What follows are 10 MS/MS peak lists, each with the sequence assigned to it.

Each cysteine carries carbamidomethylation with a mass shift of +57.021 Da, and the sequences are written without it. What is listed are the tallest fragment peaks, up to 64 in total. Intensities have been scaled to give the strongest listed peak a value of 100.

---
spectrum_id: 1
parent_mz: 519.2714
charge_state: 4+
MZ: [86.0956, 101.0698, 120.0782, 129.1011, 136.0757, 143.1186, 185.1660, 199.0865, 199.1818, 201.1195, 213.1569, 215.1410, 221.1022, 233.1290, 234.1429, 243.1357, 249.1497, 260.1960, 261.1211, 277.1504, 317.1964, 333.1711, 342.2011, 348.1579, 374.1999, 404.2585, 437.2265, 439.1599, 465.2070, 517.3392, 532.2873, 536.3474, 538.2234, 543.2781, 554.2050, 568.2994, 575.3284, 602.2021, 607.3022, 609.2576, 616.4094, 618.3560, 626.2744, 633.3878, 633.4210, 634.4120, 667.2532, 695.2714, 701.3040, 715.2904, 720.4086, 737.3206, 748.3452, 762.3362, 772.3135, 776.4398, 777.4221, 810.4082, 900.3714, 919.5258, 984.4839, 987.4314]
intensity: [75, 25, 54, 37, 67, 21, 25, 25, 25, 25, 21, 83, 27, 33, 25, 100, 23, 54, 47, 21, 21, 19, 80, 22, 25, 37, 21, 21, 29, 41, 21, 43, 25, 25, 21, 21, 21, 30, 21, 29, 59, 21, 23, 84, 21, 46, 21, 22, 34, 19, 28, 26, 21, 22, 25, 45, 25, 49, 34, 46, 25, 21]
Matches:
1. IEVLYGDEHVAQSPYILK (0.90)
Elemental formula: C96H148N22O29
Precursor mass error: -10.5 ppm
Explained intensity: 40%
Bond coverage: 8 of 17
Precursor neutral mass: 2073.056 Da
Order not fixed by the main ion series: I1-E2, G6-V10, A11-S13, Y15-I16, L17-K18
Matched peaks: 260.1960 -> y2, 536.3474 -> y4, 633.3878 -> y5, 317.1964 -> y5²⁺, 919.5258 -> y8, 810.4082 -> y14²⁺, 243.1357 -> b2, 342.2011 -> b3, 618.3560 -> b5, 129.1011 -> y1-H2O, 215.1410 -> a2, 348.1579 -> internal SPY, 439.1599 -> internal GDEH, 86.0956 -> Imm-L/I, 101.0698 -> Imm-Q, 136.0757 -> Imm-Y

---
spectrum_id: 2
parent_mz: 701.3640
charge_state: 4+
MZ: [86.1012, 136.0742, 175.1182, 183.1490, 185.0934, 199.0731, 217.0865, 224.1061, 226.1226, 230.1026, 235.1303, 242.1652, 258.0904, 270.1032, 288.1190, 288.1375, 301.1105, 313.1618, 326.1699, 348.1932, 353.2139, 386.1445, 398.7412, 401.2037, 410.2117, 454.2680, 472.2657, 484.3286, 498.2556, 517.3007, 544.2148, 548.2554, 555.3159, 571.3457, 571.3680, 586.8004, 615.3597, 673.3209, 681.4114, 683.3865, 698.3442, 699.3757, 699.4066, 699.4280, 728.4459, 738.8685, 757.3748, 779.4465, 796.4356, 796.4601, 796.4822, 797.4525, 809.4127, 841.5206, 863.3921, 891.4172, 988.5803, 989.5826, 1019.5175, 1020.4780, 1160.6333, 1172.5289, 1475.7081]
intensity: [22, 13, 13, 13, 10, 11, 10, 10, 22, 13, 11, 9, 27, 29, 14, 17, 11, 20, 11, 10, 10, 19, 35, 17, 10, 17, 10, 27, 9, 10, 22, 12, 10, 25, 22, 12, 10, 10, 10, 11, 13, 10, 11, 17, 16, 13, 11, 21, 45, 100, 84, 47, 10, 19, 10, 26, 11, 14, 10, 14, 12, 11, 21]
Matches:
1. ESALPCQASPLHPALAYSLPQSPIVR (0.90)
Elemental formula: C125H200N34O37S
Precursor mass error: -9.5 ppm
Explained intensity: 32%
Bond coverage: 8 of 25
Precursor neutral mass: 2801.427 Da
Order not fixed by the main ion series: E1-A3, C6-L19, P23-V25
Matched peaks: 175.1182 -> y1, 484.3286 -> y4, 571.3457 -> y5, 699.4066 -> y6, 796.4601 -> y7, 398.7412 -> y7²⁺, 288.1190 -> b3, 401.2037 -> b4, 498.2556 -> b5, 681.4114 -> y6-H2O, 779.4465 -> y7-NH3, 199.0731 -> b2-H2O, 270.1032 -> b3-H2O, 348.1932 -> internal LAY, 544.2148 -> internal PCQAS, 136.0742 -> Imm-Y

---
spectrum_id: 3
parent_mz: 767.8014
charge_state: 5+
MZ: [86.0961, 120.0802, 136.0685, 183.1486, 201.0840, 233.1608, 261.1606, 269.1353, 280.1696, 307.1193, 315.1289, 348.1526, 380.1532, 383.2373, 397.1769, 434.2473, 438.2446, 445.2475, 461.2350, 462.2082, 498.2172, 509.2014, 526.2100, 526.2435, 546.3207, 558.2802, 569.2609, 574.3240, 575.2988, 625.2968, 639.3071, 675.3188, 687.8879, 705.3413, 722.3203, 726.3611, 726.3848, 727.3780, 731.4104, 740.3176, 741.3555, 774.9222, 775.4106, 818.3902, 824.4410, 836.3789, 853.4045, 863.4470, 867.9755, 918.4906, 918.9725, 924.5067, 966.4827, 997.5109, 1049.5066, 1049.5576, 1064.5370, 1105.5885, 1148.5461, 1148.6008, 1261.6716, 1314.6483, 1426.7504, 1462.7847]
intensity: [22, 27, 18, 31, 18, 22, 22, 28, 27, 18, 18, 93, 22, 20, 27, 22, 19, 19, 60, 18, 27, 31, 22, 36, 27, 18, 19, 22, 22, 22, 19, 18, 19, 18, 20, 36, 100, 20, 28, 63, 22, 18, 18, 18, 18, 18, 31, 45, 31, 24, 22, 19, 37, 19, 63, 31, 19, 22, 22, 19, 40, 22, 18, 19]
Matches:
1. AEFILPNGQEVDLPISYLTSVSSLIVWHPANPAEK (0.90)
Elemental formula: C177H272N42O53
Precursor mass error: -4.5 ppm
Explained intensity: 40%
Bond coverage: 16 of 34
Precursor neutral mass: 3833.971 Da
Order not fixed by the main ion series: A1-E2, P6-L18, P29-A30, N31-K35
Matched peaks: 558.2802 -> y5, 726.3848 -> y7, 863.4470 -> y8, 1049.5066 -> y9, 1148.6008 -> y10, 1261.6716 -> y11, 687.8879 -> y12²⁺, 731.4104 -> y13²⁺, 774.9222 -> y14²⁺, 824.4410 -> y15²⁺, 867.9755 -> y16²⁺, 918.4906 -> y17²⁺, 201.0840 -> b2, 348.1526 -> b3, 461.2350 -> b4, 574.3240 -> b5, 315.1289 -> internal GQE, 625.2968 -> internal PNGQEV, 86.0961 -> Imm-L/I, 120.0802 -> Imm-F

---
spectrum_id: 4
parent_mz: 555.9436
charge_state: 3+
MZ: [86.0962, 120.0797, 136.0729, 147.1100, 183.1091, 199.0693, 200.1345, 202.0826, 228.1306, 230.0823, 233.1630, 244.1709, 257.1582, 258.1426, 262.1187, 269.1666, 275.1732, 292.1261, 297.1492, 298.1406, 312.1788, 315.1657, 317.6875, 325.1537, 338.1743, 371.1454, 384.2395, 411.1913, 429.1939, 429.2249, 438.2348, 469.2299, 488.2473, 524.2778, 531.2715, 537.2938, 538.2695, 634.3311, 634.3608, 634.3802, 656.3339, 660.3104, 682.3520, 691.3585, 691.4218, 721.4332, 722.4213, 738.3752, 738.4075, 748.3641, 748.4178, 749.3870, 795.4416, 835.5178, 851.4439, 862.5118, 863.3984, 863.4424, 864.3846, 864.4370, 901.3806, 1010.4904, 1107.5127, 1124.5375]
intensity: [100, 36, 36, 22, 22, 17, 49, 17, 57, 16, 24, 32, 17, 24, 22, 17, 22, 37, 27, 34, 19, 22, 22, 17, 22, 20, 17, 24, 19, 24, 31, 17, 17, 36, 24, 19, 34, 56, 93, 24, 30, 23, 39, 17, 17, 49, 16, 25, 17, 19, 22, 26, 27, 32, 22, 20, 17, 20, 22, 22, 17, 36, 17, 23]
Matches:
1. NINSINFDNPVYQK (0.99)
Elemental formula: C74H112N20O24
Precursor mass error: -4.1 ppm
Explained intensity: 40%
Bond coverage: 9 of 13
Precursor neutral mass: 1664.809 Da
Order not fixed by the main ion series: N1-I2, N3-I5, D8-N9
Matched peaks: 147.1100 -> y1, 275.1732 -> y2, 438.2348 -> y3, 537.2938 -> y4, 634.3608 -> y5, 317.6875 -> y5²⁺, 863.4424 -> y7, 1010.4904 -> y8, 1124.5375 -> y9, 228.1306 -> b2, 656.3339 -> b6, 258.1426 -> y2-NH3, 1107.5127 -> y9-NH3, 325.1537 -> b3-NH3, 411.1913 -> b4-H2O, 524.2778 -> b5-H2O, 315.1657 -> internal INS, 488.2473 -> internal PVYQ, 86.0962 -> Imm-L/I, 120.0797 -> Imm-F, 136.0729 -> Imm-Y

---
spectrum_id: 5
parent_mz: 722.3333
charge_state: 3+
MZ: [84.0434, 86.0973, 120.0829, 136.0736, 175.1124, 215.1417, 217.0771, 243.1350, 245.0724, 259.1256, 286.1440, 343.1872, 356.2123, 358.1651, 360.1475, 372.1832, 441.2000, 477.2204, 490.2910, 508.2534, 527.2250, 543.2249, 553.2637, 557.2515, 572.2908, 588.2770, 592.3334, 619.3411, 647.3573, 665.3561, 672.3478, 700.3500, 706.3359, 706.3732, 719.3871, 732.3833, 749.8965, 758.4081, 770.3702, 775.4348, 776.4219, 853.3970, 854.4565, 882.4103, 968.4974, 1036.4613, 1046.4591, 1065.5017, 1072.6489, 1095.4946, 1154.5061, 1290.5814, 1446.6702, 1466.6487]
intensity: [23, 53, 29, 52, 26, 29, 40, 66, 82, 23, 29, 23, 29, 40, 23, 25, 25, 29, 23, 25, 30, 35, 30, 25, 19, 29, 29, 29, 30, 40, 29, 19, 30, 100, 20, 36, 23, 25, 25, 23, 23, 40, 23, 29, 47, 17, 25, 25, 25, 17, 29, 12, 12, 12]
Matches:
1. IEIESFYEGEDFSETLTR (0.90)
Elemental formula: C96H141N21O36
Precursor mass error: -3.1 ppm
Explained intensity: 29%
Bond coverage: 7 of 17
Precursor neutral mass: 2163.978 Da
Order not fixed by the main ion series: I1-E2, E4-S5, F6-Y7, E8-F12, T15-R18
Matched peaks: 490.2910 -> y4, 619.3411 -> y5, 706.3732 -> y6, 243.1350 -> b2, 356.2123 -> b3, 572.2908 -> b5, 882.4103 -> b7, 215.1417 -> a2, 84.0434 -> Imm-E-H2O, 86.0973 -> Imm-L/I, 120.0829 -> Imm-F, 136.0736 -> Imm-Y

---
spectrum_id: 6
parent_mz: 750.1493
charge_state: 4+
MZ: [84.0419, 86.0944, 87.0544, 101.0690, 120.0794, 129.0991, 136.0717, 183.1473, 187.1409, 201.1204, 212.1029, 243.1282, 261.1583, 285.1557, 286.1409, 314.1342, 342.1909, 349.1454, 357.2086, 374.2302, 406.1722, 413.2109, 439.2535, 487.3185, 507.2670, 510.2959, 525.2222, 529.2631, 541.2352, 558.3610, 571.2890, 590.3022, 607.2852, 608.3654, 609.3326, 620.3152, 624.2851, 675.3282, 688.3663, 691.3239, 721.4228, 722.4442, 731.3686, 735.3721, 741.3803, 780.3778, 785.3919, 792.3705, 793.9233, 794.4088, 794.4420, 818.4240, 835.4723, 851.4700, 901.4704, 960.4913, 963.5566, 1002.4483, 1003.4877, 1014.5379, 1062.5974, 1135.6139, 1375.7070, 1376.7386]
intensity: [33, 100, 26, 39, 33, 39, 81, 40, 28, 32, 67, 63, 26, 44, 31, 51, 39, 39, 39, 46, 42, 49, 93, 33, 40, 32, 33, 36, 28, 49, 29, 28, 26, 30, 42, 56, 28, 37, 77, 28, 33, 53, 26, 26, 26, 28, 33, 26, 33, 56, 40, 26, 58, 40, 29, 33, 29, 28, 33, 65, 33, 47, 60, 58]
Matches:
1. GVQPLLDAVLEYLPNPSEVQNYAILNK (0.90)
Elemental formula: C137H217N33O42
Precursor mass error: -5.9 ppm
Explained intensity: 38%
Bond coverage: 12 of 26
Precursor neutral mass: 2996.568 Da
Order not fixed by the main ion series: G1-Q3, P4-L6, D7-A8, V9-E11, Y12-L13, P14-N15, P16-E18, V19-Q20, N26-K27
Matched peaks: 261.1583 -> y2, 487.3185 -> y4, 558.3610 -> y5, 721.4228 -> y6, 835.4723 -> y7, 1062.5974 -> y9, 1375.7070 -> y12, 688.3663 -> y12²⁺, 793.9233 -> y14²⁺, 285.1557 -> b3, 608.3654 -> b6, 794.4420 -> b8, 1135.6139 -> b11, 357.2086 -> y3-NH3, 785.3919 -> y14-NH3²⁺, 286.1409 -> internal DAV, 314.1342 -> internal PSE, 406.1722 -> internal QNY, 439.2535 -> internal PLLD, 510.2959 -> internal PLLDA, 86.0944 -> Imm-L/I, 87.0544 -> Imm-N

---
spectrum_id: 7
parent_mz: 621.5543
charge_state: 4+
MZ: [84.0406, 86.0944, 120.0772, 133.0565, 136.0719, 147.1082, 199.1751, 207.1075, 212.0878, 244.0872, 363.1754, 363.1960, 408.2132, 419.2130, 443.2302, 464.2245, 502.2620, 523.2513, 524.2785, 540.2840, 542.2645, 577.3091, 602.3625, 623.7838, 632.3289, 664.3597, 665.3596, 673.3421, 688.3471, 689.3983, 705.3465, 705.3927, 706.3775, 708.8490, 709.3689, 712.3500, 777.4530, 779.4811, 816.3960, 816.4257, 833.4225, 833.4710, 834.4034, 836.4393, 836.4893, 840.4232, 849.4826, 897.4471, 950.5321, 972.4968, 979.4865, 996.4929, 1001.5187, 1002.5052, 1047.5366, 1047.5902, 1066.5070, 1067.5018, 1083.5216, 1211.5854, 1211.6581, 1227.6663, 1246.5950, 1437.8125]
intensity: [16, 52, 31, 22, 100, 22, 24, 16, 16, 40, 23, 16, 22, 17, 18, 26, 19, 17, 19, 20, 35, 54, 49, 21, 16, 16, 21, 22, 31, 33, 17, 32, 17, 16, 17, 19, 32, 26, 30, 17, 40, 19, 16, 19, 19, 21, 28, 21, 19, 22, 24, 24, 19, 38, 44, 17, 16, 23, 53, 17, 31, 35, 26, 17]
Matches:
1. DQYLGHLQQYVAAYQQLTSEK (0.90)
Elemental formula: C111H167N29O36
Precursor mass error: -10.0 ppm
Explained intensity: 28%
Bond coverage: 7 of 20
Precursor neutral mass: 2482.188 Da
Order not fixed by the main ion series: D1-Q9, L17-K21
Matched peaks: 577.3091 -> y5, 833.4225 -> y7, 996.4929 -> y8, 1083.5216 -> b9, 542.2645 -> b9²⁺, 1246.5950 -> b10, 623.7838 -> b10²⁺, 673.3421 -> b11²⁺, 708.8490 -> b12²⁺, 688.3471 -> y6-NH3, 816.3960 -> y7-NH3, 408.2132 -> y7-H2O²⁺, 979.4865 -> y8-NH3, 1066.5070 -> b9-NH3, 86.0944 -> Imm-L/I

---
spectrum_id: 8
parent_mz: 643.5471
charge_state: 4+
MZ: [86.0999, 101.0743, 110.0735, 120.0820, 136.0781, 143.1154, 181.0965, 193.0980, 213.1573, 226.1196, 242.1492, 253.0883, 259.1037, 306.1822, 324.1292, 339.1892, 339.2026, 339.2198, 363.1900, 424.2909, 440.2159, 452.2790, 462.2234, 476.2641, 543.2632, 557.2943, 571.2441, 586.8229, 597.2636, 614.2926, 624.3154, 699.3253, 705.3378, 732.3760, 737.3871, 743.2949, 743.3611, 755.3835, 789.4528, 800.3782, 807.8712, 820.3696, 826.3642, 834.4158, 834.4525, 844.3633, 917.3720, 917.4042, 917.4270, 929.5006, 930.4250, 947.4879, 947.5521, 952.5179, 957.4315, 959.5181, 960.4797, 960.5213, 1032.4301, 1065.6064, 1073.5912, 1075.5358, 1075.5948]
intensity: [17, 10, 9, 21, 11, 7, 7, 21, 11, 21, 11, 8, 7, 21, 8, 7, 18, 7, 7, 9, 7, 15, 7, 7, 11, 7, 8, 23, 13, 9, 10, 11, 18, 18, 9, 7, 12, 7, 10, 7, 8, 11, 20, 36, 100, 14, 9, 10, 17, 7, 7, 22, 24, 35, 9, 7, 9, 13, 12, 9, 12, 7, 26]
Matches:
1. NRDVEETLFQVAHDPDCGDVVR (0.90)
Elemental formula: C107H167N33O39S
Precursor mass error: -8.8 ppm
Explained intensity: 18%
Bond coverage: 8 of 21
Precursor neutral mass: 2570.159 Da
Order not fixed by the main ion series: N1-R2, D3-E5, E6-T7, F9-H13, C17-R22
Matched peaks: 705.3378 -> y6, 820.3696 -> y7, 917.4042 -> y8, 1032.4301 -> y9, 807.8712 -> y14²⁺, 136.0781 -> b2²⁺, 614.2926 -> b5, 844.3633 -> b7, 597.2636 -> b5-NH3, 826.3642 -> b7-H2O, 110.0735 -> Imm-H, 120.0820 -> Imm-F

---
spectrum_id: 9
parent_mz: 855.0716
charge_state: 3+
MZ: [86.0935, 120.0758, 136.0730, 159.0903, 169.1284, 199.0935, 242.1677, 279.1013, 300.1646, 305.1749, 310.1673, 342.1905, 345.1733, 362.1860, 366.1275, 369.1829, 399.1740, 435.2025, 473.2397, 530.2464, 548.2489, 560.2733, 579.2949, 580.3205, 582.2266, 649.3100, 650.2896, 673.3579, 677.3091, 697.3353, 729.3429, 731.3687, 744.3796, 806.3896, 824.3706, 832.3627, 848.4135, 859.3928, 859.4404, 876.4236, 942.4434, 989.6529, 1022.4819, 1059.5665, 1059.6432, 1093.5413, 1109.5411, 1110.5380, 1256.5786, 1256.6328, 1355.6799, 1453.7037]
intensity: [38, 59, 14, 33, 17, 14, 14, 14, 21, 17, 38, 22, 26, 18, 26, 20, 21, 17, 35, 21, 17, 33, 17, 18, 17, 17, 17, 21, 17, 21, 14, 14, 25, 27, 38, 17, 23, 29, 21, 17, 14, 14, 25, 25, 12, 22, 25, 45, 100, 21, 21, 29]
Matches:
1. TGWAGGFFVSTPVFSYDAISYYK (0.90)
Elemental formula: C125H167N25O34
Precursor mass error: -6.9 ppm
Explained intensity: 34%
Bond coverage: 8 of 22
Precursor neutral mass: 2562.193 Da
Order not fixed by the main ion series: T1-F7, V9-V13, F14-S15, Y16-D17, Y21-K23
Matched peaks: 473.2397 -> y3, 560.2733 -> y4, 673.3579 -> y5, 744.3796 -> y6, 1022.4819 -> y8, 1256.5786 -> y10, 677.3091 -> b7, 824.3706 -> b8, 649.3100 -> a7, 366.1275 -> internal SYD, 86.0935 -> Imm-L/I, 136.0730 -> Imm-Y, 159.0903 -> Imm-W

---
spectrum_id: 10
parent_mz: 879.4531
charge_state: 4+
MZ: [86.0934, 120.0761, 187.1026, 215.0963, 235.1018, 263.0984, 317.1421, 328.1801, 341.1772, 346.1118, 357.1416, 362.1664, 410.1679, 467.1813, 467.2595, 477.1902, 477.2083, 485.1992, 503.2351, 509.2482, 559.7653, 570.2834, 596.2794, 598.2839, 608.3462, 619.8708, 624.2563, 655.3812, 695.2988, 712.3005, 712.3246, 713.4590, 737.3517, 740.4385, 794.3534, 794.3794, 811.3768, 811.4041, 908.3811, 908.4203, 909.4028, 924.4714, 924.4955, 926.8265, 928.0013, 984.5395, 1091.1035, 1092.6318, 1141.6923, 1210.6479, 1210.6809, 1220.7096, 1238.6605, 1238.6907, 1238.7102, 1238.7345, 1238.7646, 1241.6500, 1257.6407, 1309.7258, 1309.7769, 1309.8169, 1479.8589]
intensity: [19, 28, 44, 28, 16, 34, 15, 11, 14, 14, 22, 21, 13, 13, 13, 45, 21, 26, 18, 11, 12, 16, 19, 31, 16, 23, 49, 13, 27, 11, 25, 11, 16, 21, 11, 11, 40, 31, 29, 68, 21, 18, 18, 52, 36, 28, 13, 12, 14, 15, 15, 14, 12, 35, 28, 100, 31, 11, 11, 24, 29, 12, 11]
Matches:
1. DVFDFIPGSDQLNVISCQGLAPSQGRPGLSLVK (0.90)
Elemental formula: C155H248N42O49S
Precursor mass error: -2.6 ppm
Explained intensity: 33%
Bond coverage: 11 of 32
Precursor neutral mass: 3513.783 Da
Order not fixed by the main ion series: D1-F3, P7-L12, N13-V14, S16-Q18, G19-L20, P22-R26, P27-K33
Matched peaks: 713.4590 -> y7, 1238.7102 -> y12, 619.8708 -> y12²⁺, 1309.7769 -> y13, 655.3812 -> y13²⁺, 1479.8589 -> y15, 740.4385 -> y15²⁺, 928.0013 -> y18²⁺, 984.5395 -> y19²⁺, 1091.1035 -> y21²⁺, 926.8265 -> y27³⁺, 362.1664 -> b3, 477.1902 -> b4, 624.2563 -> b5, 737.3517 -> b6, 1220.7096 -> y12-H2O, 357.1416 -> internal PGSD, 485.1992 -> internal PGSDQ, 598.2839 -> internal PGSDQL

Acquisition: Origin (species): Homo sapiens. Tryptic digest of 4 µg cell lysate injected directly on a 2 m, 100 µm i.d. monolithic silica C18 capillary column; 8 h gradient at 500 nL/min; TripleTOF 5600; UniProt search, 1% FDR. Proteolysis: trypsin. What were the spectra measured on? TripleTOF 5600.